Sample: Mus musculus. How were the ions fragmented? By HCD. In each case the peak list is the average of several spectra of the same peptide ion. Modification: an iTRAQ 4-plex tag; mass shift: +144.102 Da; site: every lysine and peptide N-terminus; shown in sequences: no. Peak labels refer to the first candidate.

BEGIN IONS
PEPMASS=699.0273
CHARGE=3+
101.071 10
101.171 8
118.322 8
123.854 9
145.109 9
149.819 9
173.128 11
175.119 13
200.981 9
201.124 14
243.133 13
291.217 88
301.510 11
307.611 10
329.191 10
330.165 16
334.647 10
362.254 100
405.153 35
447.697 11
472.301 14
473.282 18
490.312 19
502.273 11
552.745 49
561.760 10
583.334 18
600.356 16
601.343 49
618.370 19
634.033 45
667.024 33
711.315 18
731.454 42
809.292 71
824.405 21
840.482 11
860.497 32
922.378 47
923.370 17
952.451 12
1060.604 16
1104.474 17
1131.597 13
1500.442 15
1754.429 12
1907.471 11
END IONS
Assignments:
291.217 y1 +K
362.254 y2 +A
490.312 y3 +Q
618.370 y4 +Q
731.454 y5 +L
860.497 y6 +E
1060.604 y8 +SI
809.292 b6
405.153 b6²⁺
922.378 b7 +L
561.760 b9²⁺ +LS
472.301 y3-H2O
473.282 y3-NH3
600.356 y4-H2O
601.343 y4-NH3
711.315 b6-H3PO4
824.405 b7-H3PO4
1104.474 b9-H2O
552.745 b9-H2O²⁺
173.128 internal-LS-CO
201.124 internal-LS
243.133 internal-IE
330.165 internal-SIE
101.071 immonium Q
145.109 whole tag
923.370 b7 13C
Assignment: HSS(ph)TGDLLSIELQQAK 45% / HS(ph)STGDLLSIELQQAK 35% / HSST(ph)GDLLSIELQQAK 20%
Organism: Mus musculus